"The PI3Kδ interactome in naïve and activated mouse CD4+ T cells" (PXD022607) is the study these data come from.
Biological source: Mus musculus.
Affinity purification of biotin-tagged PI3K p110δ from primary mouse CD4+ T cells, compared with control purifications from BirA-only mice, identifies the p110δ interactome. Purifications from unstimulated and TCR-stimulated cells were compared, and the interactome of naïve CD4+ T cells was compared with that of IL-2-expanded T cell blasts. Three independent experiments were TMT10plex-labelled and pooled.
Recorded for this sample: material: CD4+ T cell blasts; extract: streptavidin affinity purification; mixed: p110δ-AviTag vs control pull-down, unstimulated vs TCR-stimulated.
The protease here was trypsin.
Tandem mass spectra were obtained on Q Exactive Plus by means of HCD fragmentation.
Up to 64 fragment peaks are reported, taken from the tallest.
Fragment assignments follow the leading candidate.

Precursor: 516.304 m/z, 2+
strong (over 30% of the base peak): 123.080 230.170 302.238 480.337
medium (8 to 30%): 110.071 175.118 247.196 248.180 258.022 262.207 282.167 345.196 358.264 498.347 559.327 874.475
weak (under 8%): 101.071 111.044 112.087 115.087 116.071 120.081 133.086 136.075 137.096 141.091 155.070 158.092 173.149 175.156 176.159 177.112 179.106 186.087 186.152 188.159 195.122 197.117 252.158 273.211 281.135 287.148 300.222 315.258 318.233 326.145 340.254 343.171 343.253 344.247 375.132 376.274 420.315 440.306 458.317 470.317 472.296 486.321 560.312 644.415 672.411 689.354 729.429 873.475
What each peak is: 175.118: y1 +R | 560.312: y5 | 689.354: y6 +E | 343.253: b1 +[TMT6plex]-L | 472.296: b2 +E | 559.327: b3 +S | 672.411: b4 +I | 729.429: b5 +G | 158.092: y1-NH3 | 343.171: y3-NH3 | 315.258: a1 | 644.415: a4 | 101.071: imm. Q | 112.087: imm. R-NH3 | 230.170: cleaved tag
Proposed peptides:
#1 [TMT6plex]-LESIGQR - fairly confident
PTMs: a TMT 6/10/11-plex tag on the N-terminus; Intensity explained: 31%; Source protein: Phosphatidylinositol 3,4,5-trisphosphate-dependent Rac exchanger 1 protein (Prex1, Q69ZK0); Organism: Mus musculus; Residues the ladder does not order: none